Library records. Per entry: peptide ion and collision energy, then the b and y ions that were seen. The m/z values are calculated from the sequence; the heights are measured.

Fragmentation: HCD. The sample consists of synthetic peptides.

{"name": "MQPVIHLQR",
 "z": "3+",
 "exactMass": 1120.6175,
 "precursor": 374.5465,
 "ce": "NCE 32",
 "peaks": {"175.1190": [253, "y1"], "208.6344": [4, "y3++"], "260.1064": [297, "b2"], "277.1639": [292, "y4++"], "303.1775": [157, "y2"], "333.7059": [388, "y5++"], "353.6889": [2, "b6++"], "383.2401": [173, "y6++"], "416.2616": [414, "y3"], "431.7665": [1000, "y7++"], "456.2275": [8, "b4"], "495.7958": [11, "y8++"], "553.3205": [729, "y4"], "569.3116": [5, "b5"], "666.4045": [854, "y5"], "765.4730": [253, "y6"], "862.5258": [9, "y7"]}}

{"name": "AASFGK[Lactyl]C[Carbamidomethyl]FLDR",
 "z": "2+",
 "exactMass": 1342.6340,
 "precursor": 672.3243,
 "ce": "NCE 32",
 "peaks": {"143.0815": [978, "b2"], "175.1190": [1000, "y1"], "230.1135": [743, "b3"], "290.1459": [428, "y2"], "377.1819": [16, "b4"], "403.2299": [246, "y3"], "434.2034": [31, "b5"], "484.2369": [163, "y7++"], "550.2984": [383, "y4"], "557.7711": [51, "y8++"], "634.3195": [33, "b6"], "636.8057": [12, "y10++"], "941.4186": [17, "b8"], "967.4666": [553, "y7"], "1169.5295": [5, "b10"], "1201.5670": [1, "y9"]}}

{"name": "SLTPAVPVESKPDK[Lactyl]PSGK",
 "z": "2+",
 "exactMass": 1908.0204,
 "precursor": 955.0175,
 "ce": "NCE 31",
 "peaks": {"147.1128": [114, "y1"], "201.1234": [268, "b2"], "204.1343": [22, "y2"], "302.1711": [102, "b3"], "388.2191": [171, "y4"], "470.2609": [241, "b5"], "569.3293": [144, "b6"], "588.3351": [192, "y5"], "670.8564": [316, "y12++"], "720.3907": [11, "y13++"], "761.4116": [16, "b14++"], "800.4149": [334, "y7"], "804.4356": [91, "y15++"], "881.9647": [49, "b17++"], "928.5098": [83, "y8"], "1015.5419": [32, "y9"], "1144.5845": [40, "y10"], "1340.7056": [1000, "y12"], "1607.8639": [84, "y15"], "1708.9116": [12, "y16"]}}

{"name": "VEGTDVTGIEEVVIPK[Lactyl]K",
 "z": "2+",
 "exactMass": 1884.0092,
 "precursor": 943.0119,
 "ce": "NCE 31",
 "peaks": {"147.1128": [131, "y1"], "229.1183": [146, "b2"], "286.1397": [105, "b3"], "347.2289": [23, "y2"], "444.2816": [1000, "y3"], "502.2144": [149, "b5"], "507.2975": [12, "y8++"], "557.3657": [59, "y4"], "601.2828": [106, "b6"], "642.8741": [8, "y11++"], "656.4341": [63, "y5"], "759.3519": [46, "b8"], "828.9564": [50, "y15++"], "872.4360": [74, "b9"], "884.5452": [10, "y7"], "1001.4786": [13, "b10"], "1013.5877": [50, "y8"], "1126.6718": [12, "y9"], "1130.5211": [47, "b11"], "1183.6932": [91, "y10"], "1229.5896": [28, "b12"], "1284.7410": [115, "y11"], "1441.7421": [6, "b14"]}}

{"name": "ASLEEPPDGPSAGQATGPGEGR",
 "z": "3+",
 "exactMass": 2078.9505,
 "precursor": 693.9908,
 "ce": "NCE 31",
 "peaks": {"159.0764": [53, "b2"], "175.1190": [171, "y1"], "181.0951": [32, "y3++"], "232.1404": [185, "y2"], "258.1323": [122, "y5++"], "286.6430": [11, "y6++"], "337.1668": [48, "y7++"], "401.2031": [205, "b4"], "418.2045": [74, "y4"], "465.2254": [18, "y10++"], "500.7440": [6, "y11++"], "515.2573": [318, "y5"], "530.2457": [143, "b5"], "544.2599": [88, "y12++"], "572.2787": [542, "y6"], "592.7864": [34, "y13++"], "627.2985": [13, "b6"], "673.3264": [406, "y7"], "724.3512": [26, "b7"], "727.3369": [304, "y16++"], "744.3635": [380, "y8"], "775.8633": [1000, "y17++"], "840.3846": [39, "y18++"], "872.4221": [75, "y9"], "896.3996": [57, "b9"], "904.9059": [15, "y19++"], "929.4435": [338, "y10"], "1000.4807": [94, "y11"], "1080.4844": [22, "b11"], "1087.5127": [22, "y12"], "1151.5215": [33, "b12"], "1184.5654": [2, "y13"], "1208.5430": [18, "b13"], "1241.5869": [30, "y14"], "1407.6387": [26, "b15"]}}

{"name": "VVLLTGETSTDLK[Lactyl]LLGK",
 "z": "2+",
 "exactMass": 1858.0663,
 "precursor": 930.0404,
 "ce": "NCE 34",
 "peaks": {"147.1128": [98, "y1"], "199.1441": [1000, "b2"], "204.1343": [286, "y2"], "312.2282": [747, "b3"], "317.2183": [203, "y3"], "425.3122": [53, "b4"], "430.3024": [189, "y4"], "526.3599": [48, "b5"], "630.4185": [192, "y5"], "743.5026": [143, "y6"], "858.5295": [78, "y7"], "959.5771": [79, "y8"], "1046.6093": [201, "y9"], "1116.5782": [20, "b11"], "1147.6569": [234, "y10"], "1276.6995": [100, "y11"], "1333.7209": [344, "y12"], "1434.7686": [379, "y13"], "1547.8527": [78, "y14"], "1660.9368": [30, "y15"]}}

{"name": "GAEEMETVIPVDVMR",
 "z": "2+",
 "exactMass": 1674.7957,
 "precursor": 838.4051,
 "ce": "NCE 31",
 "peaks": {"129.0659": [225, "b2"], "175.1190": [104, "y1"], "258.1085": [210, "b3"], "306.1594": [57, "y2"], "387.1510": [192, "b4"], "405.2278": [221, "y3"], "518.1915": [79, "b5"], "520.2548": [48, "y4"], "619.3232": [26, "y5"], "645.3333": [3, "y11++"], "647.2341": [42, "b6"], "716.3760": [1000, "y6"], "748.2818": [41, "b7"], "774.3759": [2, "y13++"], "829.4600": [625, "y7"], "847.3502": [31, "b8"], "928.5284": [256, "y8"], "960.4343": [9, "b9"], "1029.5762": [357, "y9"], "1158.6188": [271, "y10"], "1289.6592": [119, "y11"], "1418.7018": [14, "y12"], "1501.6913": [1, "b14"], "1547.7444": [1, "y13"]}}